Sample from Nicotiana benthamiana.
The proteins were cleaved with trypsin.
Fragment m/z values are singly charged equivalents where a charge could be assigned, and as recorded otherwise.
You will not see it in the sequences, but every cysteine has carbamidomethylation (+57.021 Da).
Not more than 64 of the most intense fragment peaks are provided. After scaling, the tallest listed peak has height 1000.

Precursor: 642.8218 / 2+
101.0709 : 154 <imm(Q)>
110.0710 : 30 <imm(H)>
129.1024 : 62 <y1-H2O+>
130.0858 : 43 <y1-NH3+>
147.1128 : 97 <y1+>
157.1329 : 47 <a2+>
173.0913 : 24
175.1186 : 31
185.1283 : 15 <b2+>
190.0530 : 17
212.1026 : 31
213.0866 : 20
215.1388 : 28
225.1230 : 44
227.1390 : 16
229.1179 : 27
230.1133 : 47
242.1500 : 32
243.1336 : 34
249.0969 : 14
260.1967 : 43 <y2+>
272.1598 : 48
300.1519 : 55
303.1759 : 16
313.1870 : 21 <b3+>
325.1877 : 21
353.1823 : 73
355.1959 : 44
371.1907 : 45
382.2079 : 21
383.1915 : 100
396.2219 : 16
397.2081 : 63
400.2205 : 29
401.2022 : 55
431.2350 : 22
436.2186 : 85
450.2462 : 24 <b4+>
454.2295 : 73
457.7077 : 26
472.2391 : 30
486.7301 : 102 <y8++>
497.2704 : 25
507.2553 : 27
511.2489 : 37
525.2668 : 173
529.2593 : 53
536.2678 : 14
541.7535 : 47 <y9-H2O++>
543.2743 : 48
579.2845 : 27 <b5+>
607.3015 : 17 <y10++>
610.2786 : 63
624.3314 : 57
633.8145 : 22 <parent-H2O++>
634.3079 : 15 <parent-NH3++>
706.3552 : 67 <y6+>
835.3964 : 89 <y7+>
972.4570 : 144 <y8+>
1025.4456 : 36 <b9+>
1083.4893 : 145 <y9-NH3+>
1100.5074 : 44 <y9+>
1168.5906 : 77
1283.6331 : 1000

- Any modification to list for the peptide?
  No modifications to list.

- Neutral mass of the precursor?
  M = (m/z − 1.00728) × 2 = 1283.629 Da.

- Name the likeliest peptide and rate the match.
  ALQHETGCQIK
Probability correct: 99%

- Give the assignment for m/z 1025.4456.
  Peak m/z 1025.4456 -> b9+: the first 9 residues (ALQHETGCQ), charge 1+.

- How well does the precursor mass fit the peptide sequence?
  With a calculated m/z of 642.8219, the error comes to -0.1 ppm.